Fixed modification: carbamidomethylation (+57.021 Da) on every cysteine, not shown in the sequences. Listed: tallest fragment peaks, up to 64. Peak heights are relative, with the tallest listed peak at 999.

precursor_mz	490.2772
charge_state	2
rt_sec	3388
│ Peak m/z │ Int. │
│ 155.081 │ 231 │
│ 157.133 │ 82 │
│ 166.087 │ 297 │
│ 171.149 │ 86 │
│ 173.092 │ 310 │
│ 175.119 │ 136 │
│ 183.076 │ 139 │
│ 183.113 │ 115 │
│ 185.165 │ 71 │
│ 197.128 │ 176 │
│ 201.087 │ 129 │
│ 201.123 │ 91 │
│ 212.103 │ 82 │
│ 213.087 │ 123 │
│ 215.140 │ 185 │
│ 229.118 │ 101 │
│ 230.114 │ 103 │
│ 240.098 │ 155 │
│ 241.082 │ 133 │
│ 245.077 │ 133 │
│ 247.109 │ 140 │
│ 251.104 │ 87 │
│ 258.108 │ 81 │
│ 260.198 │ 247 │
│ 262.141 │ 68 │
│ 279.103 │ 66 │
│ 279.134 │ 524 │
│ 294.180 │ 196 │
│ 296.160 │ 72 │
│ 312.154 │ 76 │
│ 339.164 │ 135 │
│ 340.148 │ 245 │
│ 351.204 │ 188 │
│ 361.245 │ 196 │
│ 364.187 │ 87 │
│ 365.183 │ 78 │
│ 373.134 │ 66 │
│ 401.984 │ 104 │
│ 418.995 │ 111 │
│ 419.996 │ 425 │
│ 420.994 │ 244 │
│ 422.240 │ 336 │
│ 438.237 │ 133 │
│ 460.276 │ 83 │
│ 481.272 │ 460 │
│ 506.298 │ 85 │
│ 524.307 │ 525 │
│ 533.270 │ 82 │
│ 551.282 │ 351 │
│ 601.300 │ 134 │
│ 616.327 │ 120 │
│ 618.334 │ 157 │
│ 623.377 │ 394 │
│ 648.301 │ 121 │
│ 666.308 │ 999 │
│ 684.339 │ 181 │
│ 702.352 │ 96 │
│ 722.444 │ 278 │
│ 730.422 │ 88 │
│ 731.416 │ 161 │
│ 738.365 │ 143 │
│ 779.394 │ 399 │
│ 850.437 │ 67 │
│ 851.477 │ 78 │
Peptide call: QEVVYTLK
ID confidence: near certain, 99%
Elemental formula: C45H74N10O14
Theoretical neutral mass: 978.5386 Da
Bonds covered: 6 of 7
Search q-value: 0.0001
Protein: Cation efflux system (AcrB/AcrD/AcrF family) (acrD1, O66916)
Residues: 757-764
Matched peaks:
230.114 → a2
240.098 → b2-H2O
241.082 → b2-NH3
258.108 → b2
260.198 → y2
339.164 → b3-H2O
340.148 → b3-NH3
361.245 → y3
364.187 → int VYT
438.237 → b4-H2O
481.272 → precursor-H2O^2
506.298 → y4-H2O
524.307 → y4
601.300 → b5-H2O
623.377 → y5
702.352 → b6-H2O
722.444 → y6
851.477 → y7
Likely co-fragmented peptide: EALDEAGFK, charge 2, m/z 490.24; its peaks: b2 201.087, y2 294.180, y3 351.204, y4 422.240, y5 551.282, y6 666.308, y7 779.394

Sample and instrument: The sample was prepared from Aquifex aeolicus. The sample: strain: VF5; material: cells; medium: SME mineral medium with thiosulfate under H2/CO2; time: late exponential phase; extract: total protein extract (5% SDS), S-Trap digestion. Enzyme used for proteolysis: trypsin. Fragmentation: HCD; instrument: Q Exactive.